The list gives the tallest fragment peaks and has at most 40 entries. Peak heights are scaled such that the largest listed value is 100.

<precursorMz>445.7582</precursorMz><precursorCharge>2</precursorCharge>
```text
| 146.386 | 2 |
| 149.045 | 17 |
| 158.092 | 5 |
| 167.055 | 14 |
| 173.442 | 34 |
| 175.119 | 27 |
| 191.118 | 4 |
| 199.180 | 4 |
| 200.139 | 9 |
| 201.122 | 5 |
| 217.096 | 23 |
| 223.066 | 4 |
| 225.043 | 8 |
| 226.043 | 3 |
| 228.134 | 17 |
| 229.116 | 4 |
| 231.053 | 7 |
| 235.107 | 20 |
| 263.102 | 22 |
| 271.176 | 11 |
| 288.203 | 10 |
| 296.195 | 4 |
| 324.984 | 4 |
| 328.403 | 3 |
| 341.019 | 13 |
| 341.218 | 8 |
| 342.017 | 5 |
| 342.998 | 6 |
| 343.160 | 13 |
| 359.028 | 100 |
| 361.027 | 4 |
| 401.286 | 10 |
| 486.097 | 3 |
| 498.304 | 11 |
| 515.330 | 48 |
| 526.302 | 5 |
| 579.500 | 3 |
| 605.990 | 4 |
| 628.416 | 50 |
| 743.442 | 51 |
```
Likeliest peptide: FDINLIR
Estimated confidence: 0.99
Error: -0.3 ppm
Intensity explained: 54%
Backbone bonds with an ion: 6 of 6
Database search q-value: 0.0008
Species: Clostridioides difficile
Ion assignments:
m/z 158.092: y1-NH3
m/z 175.119: y1
m/z 200.139: internal IN-CO
m/z 201.122: internal DI-CO
m/z 228.134: internal IN
m/z 229.116: internal DI
m/z 235.107: a2
m/z 263.102: b2
m/z 271.176: y2-NH3
m/z 288.203: y2
m/z 341.218: internal INL
m/z 343.160: internal DIN
m/z 401.286: y3
m/z 498.304: y4-NH3
m/z 515.330: y4
m/z 628.416: y5
m/z 743.442: y6

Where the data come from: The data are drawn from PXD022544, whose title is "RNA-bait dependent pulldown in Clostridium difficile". Source species: Clostridioides difficile 630. Sample conditions: strain: 630; material: cell lysate; extract: RNA-bait pull-down eluate (streptavidin beads). Enzyme: trypsin. Acquisition details: instrument Orbitrap Fusion, fragmentation HCD.